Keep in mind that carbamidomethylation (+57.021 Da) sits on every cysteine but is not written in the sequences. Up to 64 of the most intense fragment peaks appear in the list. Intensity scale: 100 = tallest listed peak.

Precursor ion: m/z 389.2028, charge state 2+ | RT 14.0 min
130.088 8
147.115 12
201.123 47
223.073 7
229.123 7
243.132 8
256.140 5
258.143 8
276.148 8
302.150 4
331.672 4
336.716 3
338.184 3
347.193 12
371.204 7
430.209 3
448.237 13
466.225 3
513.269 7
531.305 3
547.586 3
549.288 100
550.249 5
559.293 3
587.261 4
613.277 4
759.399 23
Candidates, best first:
1) DLTTAEK (0.90)
Molecular formula: C32H56N8O14
Calculated mass: 776.3916 Da
Precursor error: -0.7 ppm
Cleavages seen: 4 of 6
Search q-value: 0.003
From protein: Solute carrier family 12 member 1 (Slc12a1, P55014)
Organism: Mus musculus
Residues the ladder does not order: D1-L2, A5-E6
Annotation:
130.088 8 y1-NH3+
147.115 12 y1+
201.123 47 a2+
223.073 7 ?
229.123 7 b2+
243.132 8 ?
256.140 5 ?
258.143 8 y2-H2O+
276.148 8 ?
302.150 4 ?
331.672 4 ?
336.716 3 ?
338.184 3 ?
347.193 12 y3+
371.204 7 ?
430.209 3 ?
448.237 13 y4+
466.225 3 ?
513.269 7 ?
531.305 3 ?
547.586 3 ?
549.288 100 y5+
550.249 5 ?
559.293 3 ?
587.261 4 ?
613.277 4 b6-H2O+
759.399 23 ?

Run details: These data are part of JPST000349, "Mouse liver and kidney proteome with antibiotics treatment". Sample origin: Mus musculus. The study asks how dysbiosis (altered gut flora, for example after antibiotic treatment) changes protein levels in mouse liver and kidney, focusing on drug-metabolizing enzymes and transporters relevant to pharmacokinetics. The proteins underwent trypsin digestion. Data acquired on TripleTOF 5600.